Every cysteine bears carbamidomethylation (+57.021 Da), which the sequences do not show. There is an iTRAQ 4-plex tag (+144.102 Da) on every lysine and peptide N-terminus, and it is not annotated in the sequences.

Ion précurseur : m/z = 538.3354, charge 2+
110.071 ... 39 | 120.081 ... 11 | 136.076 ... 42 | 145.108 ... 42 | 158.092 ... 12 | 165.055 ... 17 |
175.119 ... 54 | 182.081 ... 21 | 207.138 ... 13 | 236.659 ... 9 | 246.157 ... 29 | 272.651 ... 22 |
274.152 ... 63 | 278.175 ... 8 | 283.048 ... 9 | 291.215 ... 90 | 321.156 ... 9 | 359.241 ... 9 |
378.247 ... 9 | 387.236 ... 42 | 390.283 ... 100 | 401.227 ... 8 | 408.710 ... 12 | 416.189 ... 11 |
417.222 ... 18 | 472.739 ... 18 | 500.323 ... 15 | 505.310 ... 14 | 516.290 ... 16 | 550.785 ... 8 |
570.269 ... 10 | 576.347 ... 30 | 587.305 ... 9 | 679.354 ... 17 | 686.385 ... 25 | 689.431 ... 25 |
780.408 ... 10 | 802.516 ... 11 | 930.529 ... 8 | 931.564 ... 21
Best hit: EIIADVK (high, 99%)
Elemental formula: C43[13C]6H86N10[15N]2O14
Calculated mass: 1074.6528 Da
Intensity explained: 53%
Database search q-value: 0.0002
Peak assignments: intact tag = 145.108; a(1) = 246.157; b(1) = 274.152; y(1) = 291.215; a(2) = 359.241; b(2) = 387.236; y(2) = 390.283; b(3) = 500.323; y(3) = 505.310; y(4) = 576.347; b(5) = 686.385; y(5) = 689.431; y(6) = 802.516

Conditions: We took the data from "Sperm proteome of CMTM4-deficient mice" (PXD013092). This sample is of Mus musculus origin. Recorded for this sample: material: sperm; itraq mix: Cmtm4 knockout and wild type. The protease used was trypsin. The instrument used was Q Exactive.